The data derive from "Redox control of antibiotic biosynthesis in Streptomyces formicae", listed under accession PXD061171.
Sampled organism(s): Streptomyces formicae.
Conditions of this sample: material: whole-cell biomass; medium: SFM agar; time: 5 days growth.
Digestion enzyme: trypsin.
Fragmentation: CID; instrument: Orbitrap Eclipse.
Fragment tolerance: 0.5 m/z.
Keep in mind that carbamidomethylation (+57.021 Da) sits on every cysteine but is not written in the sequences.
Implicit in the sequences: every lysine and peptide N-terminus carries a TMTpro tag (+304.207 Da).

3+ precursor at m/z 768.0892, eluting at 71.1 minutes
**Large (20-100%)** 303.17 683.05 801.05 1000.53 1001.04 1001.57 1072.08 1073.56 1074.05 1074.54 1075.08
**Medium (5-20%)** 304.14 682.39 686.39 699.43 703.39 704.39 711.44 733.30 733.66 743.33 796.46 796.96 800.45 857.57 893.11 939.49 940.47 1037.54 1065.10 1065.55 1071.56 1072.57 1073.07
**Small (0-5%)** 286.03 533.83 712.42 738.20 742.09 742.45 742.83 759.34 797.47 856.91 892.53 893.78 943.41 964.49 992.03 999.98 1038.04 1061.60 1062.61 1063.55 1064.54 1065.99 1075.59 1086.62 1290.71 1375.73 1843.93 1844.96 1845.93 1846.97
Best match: AGYDIDKLDIATDQR
Match confidence: 0.99
Modified residues: only the fixed ones
Formula: C88[13C]14H166N22[15N]4O33
Monoisotopic mass: 2301.2462 Da
Explained intensity: 34%
Bond coverage: 8 of 14
Organism: Streptomyces formicae
Observed mass: 2301.246 Da
Residues whose order the peaks leave open: A1-D4, I5-D6, K7-L8, T12-D13
Explained peaks:
303.17	y_2
703.39	y_6
682.39	y_9++
711.44	b_4
939.49	b_6
742.83	b_8++
856.91	b_10++
892.53	b_11++
1001.04	b_13++
1064.54	b_14++
800.45	b_9++ or y_7-H2O
704.39	y_6 isotope
712.42	b_4 isotope
940.47	b_6 isotope